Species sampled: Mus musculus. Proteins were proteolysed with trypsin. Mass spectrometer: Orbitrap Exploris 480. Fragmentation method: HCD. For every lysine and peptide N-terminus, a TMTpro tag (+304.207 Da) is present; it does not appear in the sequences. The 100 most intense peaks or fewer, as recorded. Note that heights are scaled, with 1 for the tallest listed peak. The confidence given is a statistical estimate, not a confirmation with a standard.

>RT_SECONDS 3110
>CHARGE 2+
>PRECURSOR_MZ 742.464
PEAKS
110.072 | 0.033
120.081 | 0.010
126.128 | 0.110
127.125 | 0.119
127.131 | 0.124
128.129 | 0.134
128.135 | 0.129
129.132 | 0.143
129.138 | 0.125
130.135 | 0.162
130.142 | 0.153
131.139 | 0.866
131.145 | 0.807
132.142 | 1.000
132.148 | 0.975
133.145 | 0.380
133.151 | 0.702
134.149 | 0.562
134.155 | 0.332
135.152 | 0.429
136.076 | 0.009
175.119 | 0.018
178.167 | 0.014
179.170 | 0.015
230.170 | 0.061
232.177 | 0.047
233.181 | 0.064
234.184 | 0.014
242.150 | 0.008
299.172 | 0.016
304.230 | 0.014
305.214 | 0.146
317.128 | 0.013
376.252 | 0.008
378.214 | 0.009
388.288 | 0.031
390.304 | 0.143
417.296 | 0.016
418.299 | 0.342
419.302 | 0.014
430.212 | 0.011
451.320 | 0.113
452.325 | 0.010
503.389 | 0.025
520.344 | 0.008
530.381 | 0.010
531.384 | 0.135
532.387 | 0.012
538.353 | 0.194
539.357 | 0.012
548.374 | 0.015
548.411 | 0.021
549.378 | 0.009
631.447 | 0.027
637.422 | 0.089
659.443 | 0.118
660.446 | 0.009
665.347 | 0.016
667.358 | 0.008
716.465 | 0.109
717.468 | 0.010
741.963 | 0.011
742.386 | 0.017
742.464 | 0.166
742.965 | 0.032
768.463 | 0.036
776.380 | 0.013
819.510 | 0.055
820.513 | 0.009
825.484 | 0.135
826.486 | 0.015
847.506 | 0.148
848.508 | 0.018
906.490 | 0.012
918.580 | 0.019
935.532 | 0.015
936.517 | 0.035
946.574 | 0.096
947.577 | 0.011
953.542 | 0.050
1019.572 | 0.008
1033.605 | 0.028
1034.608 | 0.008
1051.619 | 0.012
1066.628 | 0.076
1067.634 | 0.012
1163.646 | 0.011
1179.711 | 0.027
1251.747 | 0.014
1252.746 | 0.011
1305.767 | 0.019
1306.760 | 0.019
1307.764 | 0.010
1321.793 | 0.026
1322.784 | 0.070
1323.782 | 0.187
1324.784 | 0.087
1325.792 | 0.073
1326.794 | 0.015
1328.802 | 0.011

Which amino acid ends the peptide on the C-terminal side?
Residue: lysine (K).

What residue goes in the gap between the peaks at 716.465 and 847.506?
The step is 131.041; methionine (M) has residue mass 131.040 and matches it.

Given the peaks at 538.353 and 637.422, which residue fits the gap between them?
The gap comes to 99.069. The residue that fits is valine (V), residue mass 99.068.

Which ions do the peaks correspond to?
451.320: y1; 538.353: y2; 637.422: y3; 768.463: y4; 825.484: y5; 953.542: y6; 1066.628: y7; 418.299: b1; 531.384: b2; 659.443: b3; 716.465: b4; 847.506: b5; 946.574: b6; 1033.605: b7; 520.344: y2-H2O; 935.532: y6-H2O; 936.517: y6-NH3; 390.304: a1; 503.389: a2; 631.447: a3; 819.510: a5; 918.580: a6; 742.464: p++; 242.150: internal-LQ; 299.172: internal-LQG; 317.128: internal-QGM; 430.212: internal-LQGM; 305.214: whole tag; 126.128: reporter ion; 127.125: reporter ion; 127.131: reporter ion; 128.129: reporter ion; 128.135: reporter ion; 129.132: reporter ion; 129.138: reporter ion; 130.135: reporter ion; 130.142: reporter ion; 131.139: reporter ion; 131.145: reporter ion; 132.142: reporter ion; 132.148: reporter ion; 133.145: reporter ion; 133.151: reporter ion; 134.149: reporter ion; 134.155: reporter ion; 135.152: reporter ion; 419.302: b1 M+1; 452.325: y1 M+1; 532.387: b2 M+1; 539.357: y2 M+1; 660.446: b3 M+1; 717.468: b4 M+1; 742.965: p++ M+1; 820.513: a5 M+1; 826.486: y5 M+1; 848.508: b5 M+1; 947.577: b6 M+1; 1034.608: b7 M+1; 1067.634: y7 M+1

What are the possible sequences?
LLQGMVSK, confident

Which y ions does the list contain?
y1, y2, y3, y4, y5, y6 and y7.